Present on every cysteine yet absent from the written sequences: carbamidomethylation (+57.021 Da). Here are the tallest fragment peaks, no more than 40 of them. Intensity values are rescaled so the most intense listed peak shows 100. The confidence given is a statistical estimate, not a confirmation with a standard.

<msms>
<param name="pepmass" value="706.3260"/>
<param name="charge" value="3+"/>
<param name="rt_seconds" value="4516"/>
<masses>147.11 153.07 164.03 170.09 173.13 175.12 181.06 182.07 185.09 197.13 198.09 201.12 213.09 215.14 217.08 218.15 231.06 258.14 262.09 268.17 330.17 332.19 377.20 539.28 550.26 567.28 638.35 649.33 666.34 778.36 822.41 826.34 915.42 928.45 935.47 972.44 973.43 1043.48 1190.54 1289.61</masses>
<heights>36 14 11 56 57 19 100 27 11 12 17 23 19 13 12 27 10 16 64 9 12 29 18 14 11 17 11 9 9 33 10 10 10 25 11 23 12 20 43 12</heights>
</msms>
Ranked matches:
#1 NM[+15.9949]PDSGPLVFAGHGSSAEEAK - 0.99
Modifications: oxidation on M2
Calculated mass: 2115.9531 Da
Precursor mass error: +1.4 ppm
Protein match: DRBM domain-containing protein (rde-4, G5EBF5)
Location: 347-367
Residues whose order the peaks leave open: N1-M2, P3-D4, S5-L8, G14-E19
Interpreted peaks: 147.11 [y1 +K], 218.15 [y2 +A], 778.36 [y8], 915.42 [y9 +H], 972.44 [y10 +G], 1043.48 [y11 +A], 1190.54 [y12 +F], 1289.61 [y13 +V], 822.41 [y17++], 928.45 [y19++ +PD], 262.09 [b2 +NM[+15.9949]], 201.12 [y2-NH3], 330.17 [y3-NH3], 198.09 [b2-CH4SO], 268.17 [int. GPL], 567.28 [int. PDSGPL]

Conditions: The study's record names Caenorhabditis elegans and Homo sapiens. The protein sample was treated with trypsin for digestion. The fragmentation method was HCD, and the measurements were made on Q Exactive HF.